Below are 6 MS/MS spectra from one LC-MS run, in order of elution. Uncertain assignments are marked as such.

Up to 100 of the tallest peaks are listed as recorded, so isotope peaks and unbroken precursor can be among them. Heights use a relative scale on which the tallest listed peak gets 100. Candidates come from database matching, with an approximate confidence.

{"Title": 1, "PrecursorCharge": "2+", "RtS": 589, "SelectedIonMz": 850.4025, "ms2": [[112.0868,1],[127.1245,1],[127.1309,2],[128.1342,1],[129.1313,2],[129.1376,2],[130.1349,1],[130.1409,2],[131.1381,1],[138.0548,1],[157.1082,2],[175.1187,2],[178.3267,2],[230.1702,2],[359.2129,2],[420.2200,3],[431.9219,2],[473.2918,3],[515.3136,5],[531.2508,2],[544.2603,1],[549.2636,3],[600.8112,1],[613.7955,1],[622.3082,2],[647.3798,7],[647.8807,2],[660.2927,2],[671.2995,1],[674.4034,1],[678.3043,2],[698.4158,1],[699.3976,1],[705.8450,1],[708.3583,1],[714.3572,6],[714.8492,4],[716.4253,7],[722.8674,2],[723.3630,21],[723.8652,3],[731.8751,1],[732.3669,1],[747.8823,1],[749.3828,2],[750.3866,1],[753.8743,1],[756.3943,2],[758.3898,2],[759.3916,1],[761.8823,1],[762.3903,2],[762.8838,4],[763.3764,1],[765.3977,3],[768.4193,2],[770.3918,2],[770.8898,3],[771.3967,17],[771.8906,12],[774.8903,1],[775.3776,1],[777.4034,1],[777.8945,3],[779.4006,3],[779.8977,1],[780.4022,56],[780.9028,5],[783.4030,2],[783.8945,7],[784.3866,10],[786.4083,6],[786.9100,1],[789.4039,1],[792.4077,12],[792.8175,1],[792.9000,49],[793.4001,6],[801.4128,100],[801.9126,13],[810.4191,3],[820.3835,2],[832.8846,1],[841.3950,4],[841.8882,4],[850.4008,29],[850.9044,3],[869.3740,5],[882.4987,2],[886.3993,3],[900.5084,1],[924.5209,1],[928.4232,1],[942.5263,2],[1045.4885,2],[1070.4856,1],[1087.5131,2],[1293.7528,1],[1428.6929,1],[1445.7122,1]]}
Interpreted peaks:
m/z 175.12: y1 +R
m/z 420.22: y4 +TSG
m/z 549.26: y5 +E
m/z 678.30: y6 +E
m/z 671.30: y11^2
m/z 359.21: b1 +(tmt)-E
m/z 515.31: b2 +R
m/z 699.40: b4 +PS
m/z 157.11: y1-18
m/z 531.25: y5-18
m/z 660.29: y6-18
m/z 1087.51: y10-98
m/z 544.26: y10-98^2
m/z 622.31: y11-98^2
m/z 768.42: b5-98
m/z 924.52: b6-98
m/z 714.36: b11-98^2
m/z 801.41: precursor-98^2
m/z 841.40: precursor-18^2
m/z 850.40: precursor^2
m/z 112.09: imm. R-17
m/z 230.17: cleaved tag
m/z 127.12: reporter ion
m/z 127.13: reporter ion
m/z 128.13: reporter ion
m/z 129.13: reporter ion
m/z 129.14: reporter ion
m/z 130.13: reporter ion
m/z 130.14: reporter ion
m/z 131.14: reporter ion
m/z 801.91: precursor-98^2 M+1
m/z 850.90: precursor^2 M+1
Proposed sequence: (tmt)-ERPSS(ph)REETSGR
Probability correct: 85%
Other possibilities: (tmt)-ERPS(ph)SREETSGR 5%
Localization is not certain.
Protein's organism: Mus musculus

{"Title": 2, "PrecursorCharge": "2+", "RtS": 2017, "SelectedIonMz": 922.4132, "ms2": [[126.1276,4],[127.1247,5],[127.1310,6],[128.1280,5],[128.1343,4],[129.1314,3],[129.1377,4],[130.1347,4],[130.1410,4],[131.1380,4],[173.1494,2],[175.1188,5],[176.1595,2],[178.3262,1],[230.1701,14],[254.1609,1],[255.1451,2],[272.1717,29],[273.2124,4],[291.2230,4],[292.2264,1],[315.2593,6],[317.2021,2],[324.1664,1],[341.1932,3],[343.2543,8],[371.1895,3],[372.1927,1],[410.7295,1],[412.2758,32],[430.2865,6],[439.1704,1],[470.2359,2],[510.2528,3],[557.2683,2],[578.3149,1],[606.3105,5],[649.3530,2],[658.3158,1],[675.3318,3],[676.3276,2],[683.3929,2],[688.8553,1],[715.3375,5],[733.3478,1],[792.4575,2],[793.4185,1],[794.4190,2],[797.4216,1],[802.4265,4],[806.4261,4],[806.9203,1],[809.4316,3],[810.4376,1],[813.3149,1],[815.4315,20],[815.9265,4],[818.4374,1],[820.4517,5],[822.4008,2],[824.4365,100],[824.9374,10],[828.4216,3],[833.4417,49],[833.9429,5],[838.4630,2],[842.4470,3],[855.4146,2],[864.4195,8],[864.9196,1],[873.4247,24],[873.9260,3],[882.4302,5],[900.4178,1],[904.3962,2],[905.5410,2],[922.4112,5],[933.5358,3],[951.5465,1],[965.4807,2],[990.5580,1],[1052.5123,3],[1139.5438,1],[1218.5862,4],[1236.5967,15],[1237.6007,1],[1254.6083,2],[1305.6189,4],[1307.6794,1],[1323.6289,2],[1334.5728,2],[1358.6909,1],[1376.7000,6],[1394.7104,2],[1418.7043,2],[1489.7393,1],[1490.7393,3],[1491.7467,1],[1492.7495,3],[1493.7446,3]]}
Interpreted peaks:
m/z 175.12: y1 +R
m/z 272.17: y2 +P
m/z 439.17: y3 +S(ph)
m/z 813.31: y7
m/z 1334.57: y12
m/z 343.25: b1 +(tmt)-L
m/z 510.25: b2 +S(ph)
m/z 254.16: y2-18
m/z 255.15: y2-17
m/z 341.19: y3-98
m/z 470.24: y4-98
m/z 557.27: y5-98
m/z 658.32: y6-98
m/z 715.34: y7-98
m/z 828.42: y8-98
m/z 965.48: y9-98
m/z 1052.51: y10-98
m/z 1139.54: y11-98
m/z 1236.60: y12-98
m/z 412.28: b2-98
m/z 683.39: b5-98
m/z 820.45: b6-98
m/z 900.42: b6-18
m/z 933.54: b7-98
m/z 990.56: b8-98
m/z 1307.68: b11-98
m/z 315.26: a1
m/z 873.42: precursor-98^2
m/z 922.41: precursor^2
m/z 230.17: cleaved tag
m/z 126.13: reporter ion
m/z 127.12: reporter ion
m/z 127.13: reporter ion
m/z 128.13: reporter ion
m/z 128.13: reporter ion
m/z 129.13: reporter ion
m/z 129.14: reporter ion
m/z 130.13: reporter ion
m/z 130.14: reporter ion
m/z 131.14: reporter ion
m/z 873.93: precursor-98^2 M+1
m/z 1237.60: y12-98 M+1
Proposed sequence: (tmt)-LS(ph)PSSHIGTSES(ph)PR
Probability correct: 99%
Protein's organism: Mus musculus

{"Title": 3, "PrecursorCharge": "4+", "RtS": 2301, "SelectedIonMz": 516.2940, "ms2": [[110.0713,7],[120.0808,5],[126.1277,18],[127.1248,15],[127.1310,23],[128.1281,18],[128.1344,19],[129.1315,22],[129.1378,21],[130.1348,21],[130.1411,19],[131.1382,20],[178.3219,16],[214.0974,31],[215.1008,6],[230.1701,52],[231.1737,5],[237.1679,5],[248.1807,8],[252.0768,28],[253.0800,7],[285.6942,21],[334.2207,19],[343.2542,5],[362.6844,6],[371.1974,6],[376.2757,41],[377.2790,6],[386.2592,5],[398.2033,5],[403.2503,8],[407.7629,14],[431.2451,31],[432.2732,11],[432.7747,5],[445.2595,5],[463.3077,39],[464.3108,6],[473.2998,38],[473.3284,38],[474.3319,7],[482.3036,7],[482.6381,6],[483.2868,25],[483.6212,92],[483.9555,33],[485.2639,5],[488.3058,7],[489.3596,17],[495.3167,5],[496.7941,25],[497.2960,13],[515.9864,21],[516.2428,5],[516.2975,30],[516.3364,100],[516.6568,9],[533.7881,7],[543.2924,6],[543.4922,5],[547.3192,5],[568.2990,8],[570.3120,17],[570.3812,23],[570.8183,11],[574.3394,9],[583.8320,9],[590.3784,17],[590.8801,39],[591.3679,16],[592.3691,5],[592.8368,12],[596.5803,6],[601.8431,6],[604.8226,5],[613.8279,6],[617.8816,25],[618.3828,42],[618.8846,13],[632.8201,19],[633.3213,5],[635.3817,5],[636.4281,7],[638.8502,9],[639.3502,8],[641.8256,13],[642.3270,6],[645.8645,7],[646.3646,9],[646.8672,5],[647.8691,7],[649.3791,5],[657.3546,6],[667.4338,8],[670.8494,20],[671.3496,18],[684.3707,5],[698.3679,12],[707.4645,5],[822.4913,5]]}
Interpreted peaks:
m/z 376.28: y1 +K(tmt)
m/z 473.33: y2 +P
m/z 237.17: y2^2
m/z 570.38: y3 +P
m/z 285.69: y3^2
m/z 667.43: y4 +P
m/z 334.22: y4^2
m/z 533.79: b6^2
m/z 641.83: b8^2 +SE
m/z 698.37: b9^2 +L
m/z 407.76: b4-98^2
m/z 568.30: b7-18^2
m/z 592.84: b8-98^2
m/z 632.82: b8-18^2
m/z 649.38: b9-98^2
m/z 516.30: precursor^4
m/z 230.17: cleaved tag
m/z 126.13: reporter ion
m/z 127.12: reporter ion
m/z 127.13: reporter ion
m/z 128.13: reporter ion
m/z 128.13: reporter ion
m/z 129.13: reporter ion
m/z 129.14: reporter ion
m/z 130.13: reporter ion
m/z 130.14: reporter ion
m/z 131.14: reporter ion
m/z 231.17: cleaved tag M+1
m/z 377.28: y1 M+1
m/z 474.33: y2 M+1
m/z 633.32: b8-18^2 M+1
m/z 642.33: b8^2 M+1
Proposed sequence: (tmt)-K(tmt)GTS(ph)PGSELPPPK(tmt)
Probability correct: 80%
Other possibilities: (tmt)-K(tmt)GT(ph)SPGSELPPPK(tmt) 20%
Localization is not certain.
Protein's organism: Mus musculus

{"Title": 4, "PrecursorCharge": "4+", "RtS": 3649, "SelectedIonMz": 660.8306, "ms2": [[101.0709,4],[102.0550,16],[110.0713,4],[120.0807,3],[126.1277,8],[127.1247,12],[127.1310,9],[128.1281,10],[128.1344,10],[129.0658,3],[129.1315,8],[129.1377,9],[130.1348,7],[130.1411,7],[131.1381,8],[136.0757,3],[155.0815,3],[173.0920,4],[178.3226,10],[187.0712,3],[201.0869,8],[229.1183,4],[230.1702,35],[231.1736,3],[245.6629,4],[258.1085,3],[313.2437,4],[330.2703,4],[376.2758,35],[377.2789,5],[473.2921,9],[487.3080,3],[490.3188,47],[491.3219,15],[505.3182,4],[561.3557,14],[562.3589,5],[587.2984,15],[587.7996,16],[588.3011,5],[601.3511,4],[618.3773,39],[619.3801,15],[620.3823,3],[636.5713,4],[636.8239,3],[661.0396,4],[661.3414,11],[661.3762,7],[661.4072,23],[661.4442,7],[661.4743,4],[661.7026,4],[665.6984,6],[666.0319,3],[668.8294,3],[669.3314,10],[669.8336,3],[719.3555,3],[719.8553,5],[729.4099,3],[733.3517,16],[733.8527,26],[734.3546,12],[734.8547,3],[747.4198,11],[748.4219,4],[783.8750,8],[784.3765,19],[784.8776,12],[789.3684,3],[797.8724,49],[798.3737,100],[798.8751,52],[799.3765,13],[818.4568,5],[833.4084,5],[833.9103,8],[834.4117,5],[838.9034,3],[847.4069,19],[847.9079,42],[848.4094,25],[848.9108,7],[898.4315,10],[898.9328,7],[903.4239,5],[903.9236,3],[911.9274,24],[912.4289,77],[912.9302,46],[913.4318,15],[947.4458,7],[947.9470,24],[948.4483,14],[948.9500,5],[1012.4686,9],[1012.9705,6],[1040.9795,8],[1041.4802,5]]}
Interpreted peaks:
m/z 376.28: y1 +K(tmt)
m/z 490.32: y2 +N
m/z 245.66: y2^2
m/z 561.36: y3 +A
m/z 618.38: y4 +G
m/z 747.42: y5 +E
m/z 818.46: y6 +A
m/z 587.30: b7^2
m/z 668.83: b8^2 +Y
m/z 733.35: b9^2 +E
m/z 797.87: b10^2 +E
m/z 847.41: b11^2 +V
m/z 911.93: b12^2 +E
m/z 947.45: b13^2 +A
m/z 473.29: y2-17
m/z 601.35: y4-17
m/z 729.41: y5-18
m/z 258.11: internal-AEG
m/z 102.06: imm. E
m/z 120.08: imm. F
m/z 136.08: imm. Y
m/z 230.17: cleaved tag
m/z 126.13: reporter ion
m/z 127.12: reporter ion
m/z 127.13: reporter ion
m/z 128.13: reporter ion
m/z 128.13: reporter ion
m/z 129.13: reporter ion
m/z 129.14: reporter ion
m/z 130.13: reporter ion
m/z 130.14: reporter ion
m/z 131.14: reporter ion
m/z 231.17: cleaved tag M+1
m/z 377.28: y1 M+1
m/z 491.32: y2 M+1
m/z 562.36: y3 M+1
m/z 587.80: b7^2 M+1
m/z 588.30: b7^2 M+2
m/z 619.38: y4 M+1
m/z 620.38: y4 M+2
m/z 733.85: b9^2 M+1
m/z 734.35: b9^2 M+2
m/z 734.85: b9^2 M+3
m/z 748.42: y5 M+1
Proposed sequence: (tmt)-NFFTRYDYEEVEAEGANK(tmt)
Probability correct: 99%
Protein's organism: Mus musculus

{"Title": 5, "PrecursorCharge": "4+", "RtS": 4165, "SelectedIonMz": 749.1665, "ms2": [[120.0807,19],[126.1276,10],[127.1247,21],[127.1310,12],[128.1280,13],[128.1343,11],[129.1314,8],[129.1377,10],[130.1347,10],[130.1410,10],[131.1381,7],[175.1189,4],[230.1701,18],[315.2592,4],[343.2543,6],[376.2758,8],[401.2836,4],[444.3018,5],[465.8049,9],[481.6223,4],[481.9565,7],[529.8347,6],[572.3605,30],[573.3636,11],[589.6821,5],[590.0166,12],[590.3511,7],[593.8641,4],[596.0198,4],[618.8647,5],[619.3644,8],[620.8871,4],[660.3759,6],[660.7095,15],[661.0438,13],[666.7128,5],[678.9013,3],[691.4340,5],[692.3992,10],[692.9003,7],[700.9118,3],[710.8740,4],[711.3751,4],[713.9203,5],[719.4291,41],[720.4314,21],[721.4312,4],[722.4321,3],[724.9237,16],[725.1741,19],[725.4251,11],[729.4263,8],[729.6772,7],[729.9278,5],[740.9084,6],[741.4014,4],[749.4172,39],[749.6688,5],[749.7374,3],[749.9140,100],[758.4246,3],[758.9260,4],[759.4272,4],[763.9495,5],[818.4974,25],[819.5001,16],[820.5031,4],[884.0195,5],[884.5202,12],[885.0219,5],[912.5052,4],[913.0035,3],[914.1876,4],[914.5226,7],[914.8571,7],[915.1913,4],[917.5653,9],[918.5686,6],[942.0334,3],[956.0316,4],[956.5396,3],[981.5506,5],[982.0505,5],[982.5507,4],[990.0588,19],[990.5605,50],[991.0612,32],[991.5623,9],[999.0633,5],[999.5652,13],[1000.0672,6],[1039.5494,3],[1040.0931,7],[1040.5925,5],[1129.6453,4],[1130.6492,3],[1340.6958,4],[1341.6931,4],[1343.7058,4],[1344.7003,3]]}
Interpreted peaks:
m/z 175.12: y1 +R
m/z 481.62: y7^3
m/z 343.25: b1 +(tmt)-I
m/z 444.30: b2 +T
m/z 572.36: b3 +Q
m/z 719.43: b4 +F
m/z 818.50: b5 +V
m/z 917.57: b6 +V
m/z 1129.65: b8 +PD
m/z 884.02: y10-98^2
m/z 990.06: y12-98^2
m/z 315.26: a1
m/z 691.43: a4
m/z 120.08: imm. F
m/z 230.17: cleaved tag
m/z 126.13: reporter ion
m/z 127.12: reporter ion
m/z 127.13: reporter ion
m/z 128.13: reporter ion
m/z 128.13: reporter ion
m/z 129.13: reporter ion
m/z 129.14: reporter ion
m/z 130.13: reporter ion
m/z 130.14: reporter ion
m/z 131.14: reporter ion
m/z 481.96: y7^3 M+1
m/z 573.36: b3 M+1
m/z 720.43: b4 M+1
m/z 721.43: b4 M+2
m/z 722.43: b4 M+3
m/z 819.50: b5 M+1
m/z 820.50: b5 M+2
m/z 918.57: b6 M+1
m/z 1130.65: b8 M+1
Proposed sequence: (tmt)-ITQFVVPDLQT(ph)K(tmt)EK(tmt)YNFR
Probability correct: 98%
Protein's organism: Mus musculus

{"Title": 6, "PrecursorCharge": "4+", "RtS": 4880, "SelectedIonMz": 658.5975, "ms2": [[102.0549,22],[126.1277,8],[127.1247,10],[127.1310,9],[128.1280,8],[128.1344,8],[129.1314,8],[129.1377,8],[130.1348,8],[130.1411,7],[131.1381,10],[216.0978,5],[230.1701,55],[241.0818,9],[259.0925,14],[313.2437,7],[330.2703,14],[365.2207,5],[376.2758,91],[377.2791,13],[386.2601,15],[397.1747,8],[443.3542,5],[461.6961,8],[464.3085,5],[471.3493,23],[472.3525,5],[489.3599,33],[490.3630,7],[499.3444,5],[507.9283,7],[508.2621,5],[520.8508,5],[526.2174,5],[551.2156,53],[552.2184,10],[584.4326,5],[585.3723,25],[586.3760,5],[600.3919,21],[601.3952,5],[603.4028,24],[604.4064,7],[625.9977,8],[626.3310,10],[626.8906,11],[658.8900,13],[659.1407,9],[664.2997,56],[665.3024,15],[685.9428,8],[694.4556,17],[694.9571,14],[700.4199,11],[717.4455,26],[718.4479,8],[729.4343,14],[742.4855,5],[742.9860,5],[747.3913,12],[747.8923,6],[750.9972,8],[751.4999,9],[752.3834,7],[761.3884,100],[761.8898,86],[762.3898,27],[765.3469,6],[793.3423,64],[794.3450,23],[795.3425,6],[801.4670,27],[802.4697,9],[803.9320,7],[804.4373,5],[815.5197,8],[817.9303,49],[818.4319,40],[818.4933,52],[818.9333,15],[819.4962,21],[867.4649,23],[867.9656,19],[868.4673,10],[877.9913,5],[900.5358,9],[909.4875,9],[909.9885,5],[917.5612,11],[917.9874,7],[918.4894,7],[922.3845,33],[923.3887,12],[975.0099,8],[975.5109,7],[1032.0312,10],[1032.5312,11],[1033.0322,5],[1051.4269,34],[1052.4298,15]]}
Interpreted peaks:
m/z 376.28: y1 +K(tmt)
m/z 489.36: y2 +L
m/z 603.40: y3 +N
m/z 717.45: y4 +N
m/z 551.22: b3 +(tmt)-C(mmts)GD
m/z 664.30: b4 +L
m/z 793.34: b5 +E
m/z 922.38: b6 +E
m/z 1051.43: b7 +E
m/z 761.39: b9^2 +LK(tmt)
m/z 817.93: b10^2 +I
m/z 867.46: b11^2 +V
m/z 471.35: y2-18
m/z 700.42: y4-17
m/z 752.38: b9-18^2
m/z 765.35: a5
m/z 241.08: internal-EE-18
m/z 259.09: internal-EE
m/z 584.43: internal-LK(tmt)I
m/z 600.39: internal-ELK(tmt)
m/z 729.43: internal-EELK(tmt)
m/z 102.05: imm. E
m/z 230.17: cleaved tag
m/z 126.13: reporter ion
m/z 127.12: reporter ion
m/z 127.13: reporter ion
m/z 128.13: reporter ion
m/z 128.13: reporter ion
m/z 129.13: reporter ion
m/z 129.14: reporter ion
m/z 130.13: reporter ion
m/z 130.14: reporter ion
m/z 131.14: reporter ion
m/z 377.28: y1 M+1
m/z 472.35: y2-18 M+1
m/z 490.36: y2 M+1
m/z 552.22: b3 M+1
m/z 601.40: internal-ELK(tmt) M+1
m/z 604.41: y3 M+1
m/z 665.30: b4 M+1
m/z 718.45: y4 M+1
m/z 761.89: b9^2 M+1
m/z 762.39: b9^2 M+2
m/z 794.35: b5 M+1
m/z 795.34: b5 M+2
m/z 818.43: b10^2 M+1
m/z 818.93: b10^2 M+2
m/z 867.97: b11^2 M+1
m/z 868.47: b11^2 M+2
m/z 923.39: b6 M+1
m/z 1052.43: b7 M+1
Proposed sequence: (tmt)-C(mmts)GDLEEELK(tmt)IVT(ph)NNLK(tmt)
Probability correct: 99%
Protein's organism: Mus musculus

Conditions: In terms of species, the sample is from Mus musculus. Sample details: strain: C57BL/6J; material: quadriceps muscle; extract: TiO2 phosphopeptide enrichment (acetyl-lysine flow-through); sex: male; mixed groups: young, aged, aged + Corylin, pooled reference. The peptides come from proteins digested with trypsin. Instrument: Orbitrap Fusion Lumos.